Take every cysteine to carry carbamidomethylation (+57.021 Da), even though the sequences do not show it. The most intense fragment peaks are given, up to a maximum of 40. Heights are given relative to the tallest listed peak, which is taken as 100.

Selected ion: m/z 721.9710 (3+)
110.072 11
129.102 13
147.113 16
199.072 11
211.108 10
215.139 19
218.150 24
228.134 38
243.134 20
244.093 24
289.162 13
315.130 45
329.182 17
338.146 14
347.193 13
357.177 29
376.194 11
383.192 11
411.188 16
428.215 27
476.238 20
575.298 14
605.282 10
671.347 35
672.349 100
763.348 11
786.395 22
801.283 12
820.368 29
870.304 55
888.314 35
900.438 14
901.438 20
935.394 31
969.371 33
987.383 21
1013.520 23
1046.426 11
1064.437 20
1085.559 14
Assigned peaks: 147.113 y1 +K, 218.150 y2 +A, 347.193 y3 +E, 476.238 y4 +E, 605.282 y5 +E, 763.348 y7 +GT, 820.368 y8 +G, 935.394 y9 +D, 1064.437 y10 +E, 338.146 b3 +AEH, 801.283 b7, 888.314 b8 +S, 987.383 b9 +V, 129.102 y1-H2O, 329.182 y3-H2O, 1046.426 y10-H2O, 870.304 b8-H2O, 969.371 b9-H2O, 215.139 int. LE-CO, 243.134 int. LE, 110.072 immonium H
Candidates, best first:
* AEHSCSESVLEDGGTEEEAK - 0.99
Modified residues: only the fixed ones; Monoisotopic mass: 2162.8910 Da; Error: +0.1 ppm; Backbone bonds with an ion: 13 of 19

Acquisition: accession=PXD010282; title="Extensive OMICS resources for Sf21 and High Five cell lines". Species in the dataset: Spodoptera frugiperda and Trichoplusia ni. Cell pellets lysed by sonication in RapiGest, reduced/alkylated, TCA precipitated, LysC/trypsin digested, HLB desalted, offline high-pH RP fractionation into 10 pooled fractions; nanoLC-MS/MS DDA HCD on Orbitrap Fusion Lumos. Recorded for this sample: strain: Sf21; material: cells; extract: tryptic peptides, high pH reversed-phase prefractionated; method: MaxQuant Andromeda peak list, HCD FTMS. Peptides were produced with trypsin as the protease. Peaks come from MaxQuant's processed lists, in which most multiply charged fragments are given as 1+.